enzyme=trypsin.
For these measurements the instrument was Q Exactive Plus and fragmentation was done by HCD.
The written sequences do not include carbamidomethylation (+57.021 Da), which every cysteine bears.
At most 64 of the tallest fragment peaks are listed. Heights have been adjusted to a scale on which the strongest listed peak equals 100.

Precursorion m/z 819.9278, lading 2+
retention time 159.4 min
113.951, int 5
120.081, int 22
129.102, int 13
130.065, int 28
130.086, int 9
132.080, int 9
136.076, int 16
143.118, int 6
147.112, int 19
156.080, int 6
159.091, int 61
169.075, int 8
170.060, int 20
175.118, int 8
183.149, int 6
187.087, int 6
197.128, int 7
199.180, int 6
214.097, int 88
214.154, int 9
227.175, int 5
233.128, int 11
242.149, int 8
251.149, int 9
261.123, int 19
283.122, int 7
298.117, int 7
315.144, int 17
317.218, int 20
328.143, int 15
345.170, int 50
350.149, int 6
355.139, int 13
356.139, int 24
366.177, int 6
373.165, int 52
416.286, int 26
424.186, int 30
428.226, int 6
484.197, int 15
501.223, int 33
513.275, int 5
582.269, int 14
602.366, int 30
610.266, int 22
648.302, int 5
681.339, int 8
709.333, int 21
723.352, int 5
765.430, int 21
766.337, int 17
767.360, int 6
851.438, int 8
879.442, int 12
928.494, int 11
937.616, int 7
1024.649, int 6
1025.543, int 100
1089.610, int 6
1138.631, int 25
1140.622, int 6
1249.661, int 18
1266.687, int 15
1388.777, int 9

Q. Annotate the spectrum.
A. y1-H2O 129.102, y1-NH3 130.086, Y immonium 136.076, y1 147.112, W immonium 159.091, int(QL-CO) 214.154, int(PY-CO) 233.128, int(QL) 242.149, int(PY) 261.123, int(WQ) 315.144, y3 317.218, a2 345.170, int(YW) 350.149, b2 373.165, y4 416.286, int(PYY) 424.186, int(WQL) 428.226, b3-NH3 484.197, b3 501.223, y8++ 513.275, y5 602.366, int(PYYW) 610.266, int(PYYWV) 709.333, y6 765.430, y7 928.494, y8 1025.543, y9 1138.631, y10-NH3 1249.661, y10 1266.687

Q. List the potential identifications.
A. WWQLPYYWVGIK - very high

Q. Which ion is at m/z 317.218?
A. m/z 317.218 is due to y3, that is, the last 3 residues (GIK), charge 1+.

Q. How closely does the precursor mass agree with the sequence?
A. The error is +1.0 ppm relative to the theoretical m/z of 819.9270.

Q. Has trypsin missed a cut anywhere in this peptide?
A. None.